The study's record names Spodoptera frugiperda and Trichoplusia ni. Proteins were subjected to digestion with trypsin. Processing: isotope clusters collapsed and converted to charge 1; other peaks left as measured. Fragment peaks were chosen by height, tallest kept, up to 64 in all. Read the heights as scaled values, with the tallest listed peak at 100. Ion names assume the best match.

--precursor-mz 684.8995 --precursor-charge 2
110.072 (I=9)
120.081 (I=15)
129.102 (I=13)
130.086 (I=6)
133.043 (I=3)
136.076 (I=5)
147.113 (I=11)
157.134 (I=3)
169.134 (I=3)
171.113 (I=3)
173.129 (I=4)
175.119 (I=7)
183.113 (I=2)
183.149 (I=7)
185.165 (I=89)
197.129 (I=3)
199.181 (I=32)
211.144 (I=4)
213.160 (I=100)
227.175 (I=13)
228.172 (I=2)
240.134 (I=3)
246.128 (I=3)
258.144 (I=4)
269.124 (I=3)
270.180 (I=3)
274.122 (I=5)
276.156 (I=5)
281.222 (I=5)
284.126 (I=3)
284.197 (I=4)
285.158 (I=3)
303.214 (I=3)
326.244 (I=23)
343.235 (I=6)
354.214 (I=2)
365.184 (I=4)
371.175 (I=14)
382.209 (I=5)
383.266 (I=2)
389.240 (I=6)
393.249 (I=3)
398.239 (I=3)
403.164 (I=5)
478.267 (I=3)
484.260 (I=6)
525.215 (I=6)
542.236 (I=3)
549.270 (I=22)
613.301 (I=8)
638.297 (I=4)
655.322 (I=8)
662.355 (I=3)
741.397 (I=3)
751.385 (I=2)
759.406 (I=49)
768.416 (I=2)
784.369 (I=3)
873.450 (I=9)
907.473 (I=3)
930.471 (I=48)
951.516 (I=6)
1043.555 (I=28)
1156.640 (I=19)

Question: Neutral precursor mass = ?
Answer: 1367.784 Da, where the mass equals 2 times (m/z − 1.00728).

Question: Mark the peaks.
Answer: 147.11 = y1 +K, 276.16 = y2 +E, 389.24 = y3 +L, 549.27 = y4 +C[Carbamidomethyl], 662.36 = y5 +L, 759.41 = y6 +P, 873.45 = y7 +N, 930.47 = y8 +G, 1043.56 = y9 +I, 1156.64 = y10 +I, 213.16 = b2 +VI, 326.24 = b3 +I, 129.10 = y1-H2O, 130.09 = y1-NH3, 258.14 = y2-H2O, 741.40 = y6-H2O, 185.17 = a2, 171.11 = IG internal, 183.15 = PL-CO internal, 199.18 = II-CO internal, 211.14 = PL internal, 227.18 = II internal, 246.13 = LC[Carbamidomethyl]-CO internal, 269.12 = GNP internal, 274.12 = LC[Carbamidomethyl] internal, 284.20 = IIG internal, 285.16 = IGN internal, 371.18 = PLC[Carbamidomethyl] internal, 382.21 = IGNP internal, 398.24 = IIGN internal, 403.16 = C[Carbamidomethyl]LE internal, 484.26 = PLC[Carbamidomethyl]L internal, 613.30 = PLC[Carbamidomethyl]LE internal, 133.04 = immonium C(cam)

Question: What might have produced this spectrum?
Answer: {"VIIIGNPLC[Carbamidomethyl]LEK": 0.99}

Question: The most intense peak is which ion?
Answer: You are looking at b2 at m/z 213.160, which corresponds to the first 2 residues (VI), charge 1+.

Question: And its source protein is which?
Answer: RNA helicase (LOC118275766, A0A9R0DQG3, Spodoptera frugiperda), residues 823 to 834; it is shared, with other genes numbering 1.

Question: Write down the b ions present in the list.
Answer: b2 and b3.